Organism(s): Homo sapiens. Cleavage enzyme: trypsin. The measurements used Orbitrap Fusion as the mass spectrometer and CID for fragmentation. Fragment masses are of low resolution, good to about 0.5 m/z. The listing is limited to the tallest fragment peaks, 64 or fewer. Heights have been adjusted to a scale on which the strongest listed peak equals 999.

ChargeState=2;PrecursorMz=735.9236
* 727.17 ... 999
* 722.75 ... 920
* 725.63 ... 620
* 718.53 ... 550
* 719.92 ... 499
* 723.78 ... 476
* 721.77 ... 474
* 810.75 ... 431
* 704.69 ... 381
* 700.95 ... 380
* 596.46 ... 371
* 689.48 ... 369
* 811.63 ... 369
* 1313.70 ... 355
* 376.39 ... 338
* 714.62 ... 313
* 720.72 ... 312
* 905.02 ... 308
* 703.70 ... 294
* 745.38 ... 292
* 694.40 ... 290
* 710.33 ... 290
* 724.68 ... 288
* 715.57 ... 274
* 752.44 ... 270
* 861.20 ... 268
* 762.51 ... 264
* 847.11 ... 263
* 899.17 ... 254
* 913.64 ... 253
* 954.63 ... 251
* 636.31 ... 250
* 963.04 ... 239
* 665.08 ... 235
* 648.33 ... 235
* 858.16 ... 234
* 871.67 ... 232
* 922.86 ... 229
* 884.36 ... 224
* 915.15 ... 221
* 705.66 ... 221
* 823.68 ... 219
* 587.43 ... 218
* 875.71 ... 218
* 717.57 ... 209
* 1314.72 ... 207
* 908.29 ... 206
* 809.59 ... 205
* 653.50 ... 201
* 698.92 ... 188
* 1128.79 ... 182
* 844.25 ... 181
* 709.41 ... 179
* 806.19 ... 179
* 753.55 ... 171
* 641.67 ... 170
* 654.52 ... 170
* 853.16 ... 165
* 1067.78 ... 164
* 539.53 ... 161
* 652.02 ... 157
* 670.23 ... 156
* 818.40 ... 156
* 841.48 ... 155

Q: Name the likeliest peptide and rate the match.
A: (tmt)-LSSMNLGYK(tmt)
Probability: 99%

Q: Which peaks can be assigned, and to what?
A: 376.39: y1, 539.53: y2, 596.46: y3, 648.33: b4, 709.41: y4, 727.17: precursor-H2O²⁺, 745.38: b5-NH3, 762.51: b5, 823.68: y5, 954.63: y6, 1128.79: y8

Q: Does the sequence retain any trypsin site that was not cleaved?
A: The peptide contains none.

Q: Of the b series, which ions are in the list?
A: b4 and b5.